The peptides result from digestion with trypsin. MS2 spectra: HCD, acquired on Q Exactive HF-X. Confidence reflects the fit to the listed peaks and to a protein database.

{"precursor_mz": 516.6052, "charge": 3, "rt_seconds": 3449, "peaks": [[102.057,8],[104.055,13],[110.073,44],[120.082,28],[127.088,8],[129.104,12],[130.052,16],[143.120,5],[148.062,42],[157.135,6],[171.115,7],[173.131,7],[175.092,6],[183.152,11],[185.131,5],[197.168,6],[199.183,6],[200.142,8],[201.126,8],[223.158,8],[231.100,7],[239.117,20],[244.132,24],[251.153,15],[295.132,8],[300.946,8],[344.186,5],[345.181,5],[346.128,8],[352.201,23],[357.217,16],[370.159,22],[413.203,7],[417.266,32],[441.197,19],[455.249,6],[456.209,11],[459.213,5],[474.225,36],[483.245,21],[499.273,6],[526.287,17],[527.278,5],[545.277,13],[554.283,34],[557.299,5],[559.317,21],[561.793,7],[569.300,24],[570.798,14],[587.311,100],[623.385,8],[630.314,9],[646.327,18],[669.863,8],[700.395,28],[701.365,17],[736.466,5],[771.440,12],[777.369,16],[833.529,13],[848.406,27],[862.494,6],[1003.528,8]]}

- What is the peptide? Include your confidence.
  KDTEILAMTHLFE (confidence 99%)

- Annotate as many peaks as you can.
  imm. E (102.057); imm. M (104.055); imm. H (110.073); imm. F (120.082); y1-H2O (130.052); y1 (148.062); int LA-CO (157.135); int LA (185.131); int HL-CO (223.158); int TE (231.100); int TH (239.117); b2 (244.132); int HL (251.153); y2 (295.132); int TEI (344.186); b3 (345.181); int DTE (346.128); int THL (352.201); int MTH (370.159); int AMTH (441.197); b4-H2O (456.209); int DTEI (459.213); b4 (474.225); int MTHL (483.245); int THLF (499.273); y4 (545.277); a5 (559.317); b10-H2O^2 (561.793); b5-H2O (569.300); b10^2 (570.798); b5 (587.311); y5 (646.327); b6 (700.395); b7 (771.440); y6 (777.369); y7 (848.406); b9 (1003.528)